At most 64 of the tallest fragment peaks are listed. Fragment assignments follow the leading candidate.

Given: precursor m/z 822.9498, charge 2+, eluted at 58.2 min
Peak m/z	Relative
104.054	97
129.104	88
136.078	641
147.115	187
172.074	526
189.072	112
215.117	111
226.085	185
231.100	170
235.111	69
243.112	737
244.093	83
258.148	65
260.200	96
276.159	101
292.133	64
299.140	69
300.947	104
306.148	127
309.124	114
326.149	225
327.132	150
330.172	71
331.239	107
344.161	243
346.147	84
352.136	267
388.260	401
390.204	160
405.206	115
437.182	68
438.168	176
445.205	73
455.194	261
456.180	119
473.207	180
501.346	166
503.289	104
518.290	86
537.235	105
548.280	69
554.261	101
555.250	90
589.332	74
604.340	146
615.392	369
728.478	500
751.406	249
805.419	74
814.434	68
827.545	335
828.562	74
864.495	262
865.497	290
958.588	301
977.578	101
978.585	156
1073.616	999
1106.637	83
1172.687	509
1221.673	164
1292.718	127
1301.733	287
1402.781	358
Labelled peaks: 1073.616 (y10) | 243.112 (b3) | 172.074 (b2) | 1172.687 (y11) | 728.478 (y7) | 388.260 (y4) | 615.392 (y6) | 1402.781 (y13) | 827.545 (y8) | 958.588 (y9) | 1301.733 (y12) | 455.194 (b5-H2O) | 344.161 (b4) | 326.149 (b4-H2O) | 147.115 (y1) | 226.085 (b3-NH3) | 473.207 (b5) | 231.100 (internal TE) | 501.346 (y5) | 327.132 (b4-NH3) | 456.180 (b5-NH3) | 215.117 (a3) | 331.239 (y3) | 554.261 (b6-H2O) | 104.054 (M immonium) | 260.200 (y2) | 555.250 (b6-NH3) | 129.104 (y1-H2O) | 346.147 (internal VDM) | 330.172 (internal TEV) | 814.434 (prec-NH3++)
Suggested sequence: NGATEVDMVINIGALK
Est. probability: 99%
Mods: none | Mass error: +18.1 ppm | Intensity explained: 64% | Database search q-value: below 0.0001 | Source protein: Deoxyribose-phosphate aldolase (deoC, A0A5F0MBS3) | Location: 85-100 | Order not shown by the fragments: N1-G2
Probably co-isolated: MGYADQIIFTLNEK/2 at m/z 821.92, with 189.072 (b2) | 276.159 (y2) | 352.136 (b3) | 390.204 (y3) | 503.289 (y4) | 604.340 (y5) | 751.406 (y6) | 864.495 (y7) | 977.578 (y8)

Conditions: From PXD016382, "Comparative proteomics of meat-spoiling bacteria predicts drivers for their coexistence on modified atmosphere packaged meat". Sample details: material: bacterial cells; medium: meat simulation medium; time: exponential growth phase. The digesting enzyme was trypsin. Fragmentation was carried out by HCD, with Q Exactive HF-X as the instrument.